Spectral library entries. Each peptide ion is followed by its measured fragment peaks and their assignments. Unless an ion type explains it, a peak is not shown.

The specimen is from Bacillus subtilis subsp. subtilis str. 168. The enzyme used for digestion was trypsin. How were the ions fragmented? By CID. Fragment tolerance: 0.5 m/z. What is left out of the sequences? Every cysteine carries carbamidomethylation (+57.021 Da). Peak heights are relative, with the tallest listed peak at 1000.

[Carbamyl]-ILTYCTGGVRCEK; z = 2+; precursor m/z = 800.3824
353.25 = 137 <b3-H2O>
371.24 = 57 <b3>
574.36 = 46 <y4-H2O>
592.29 = 203 <y4>
615.45 = 219 <y10(2+)>
665.93 = 385 <y11(2+)>
691.27 = 56 <y5>
722.53 = 1000 <y12(2+)>
748.46 = 98 <y6>
791.30 = 172 <prec-H2O(2+)>
888.56 = 48 <y8-H2O>
906.49 = 282 <y8>
907.55 = 75 <y8+i>
1049.52 = 88 <y9-NH3>
1066.53 = 401 <y9>
1067.57 = 200 <y9+i>
1229.61 = 256 <y10>
1230.57 = 64 <y10+i>
1296.67 = 122 <a11>
1330.65 = 135 <y11>
1331.73 = 113 <y11+i>
1453.80 = 57 <b12>
Confidence in the match: 85%

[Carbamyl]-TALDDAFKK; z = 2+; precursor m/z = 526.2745
198.05 = 233 <b2-H2O>
329.12 = 99 <b3>
418.91 = 414 <y7(2+)>
454.39 = 593 <y8(2+)>
493.34 = 259 <y4>
494.44 = 57 <y4+i>
608.47 = 584 <y5>
609.46 = 123 <y5+i>
630.35 = 201 <b6>
723.45 = 1000 <y6>
724.52 = 237 <y6+i>
836.54 = 496 <y7>
837.56 = 187 <y7+i>
907.68 = 335 <y8>
908.72 = 102 <y8+i>
Confidence in the match: 85%

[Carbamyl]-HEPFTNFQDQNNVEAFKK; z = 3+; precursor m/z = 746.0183
310.16 = 60 <b2>
539.55 = 64 <y9(2+)>
622.42 = 56 <y5>
703.24 = 123 <y6-H2O>
734.63 = 277 <y12(2+)>
752.33 = 30 <b6-NH3>
791.65 = 80 <y13(2+)>
915.81 = 184 <y15(2+)>
949.52 = 52 <y8>
955.45 = 121 <y16-NH3(2+) or y16-H2O(2+)>
964.34 = 1000 <y16(2+)>
1019.83 = 120 <y17-H2O(2+) or y17-NH3(2+)>
1028.83 = 263 <y17(2+)>
1192.71 = 37 <y10>
Confidence in the match: 85%

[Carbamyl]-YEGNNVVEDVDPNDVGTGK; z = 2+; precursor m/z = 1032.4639
362.31 = 113 <y4>
720.42 = 240 <b6>
787.50 = 410 <y8>
819.48 = 79 <b7>
884.69 = 74 <y9-H2O>
902.52 = 950 <y9>
929.64 = 1000 <y18(2+)>
1001.45 = 99 <y10>
1116.69 = 225 <y11>
1162.65 = 210 <b10>
1227.74 = 121 <y12-H2O>
1245.68 = 186 <y12>
1344.86 = 131 <y13>
1702.89 = 144 <b15>
Confidence in the match: 90%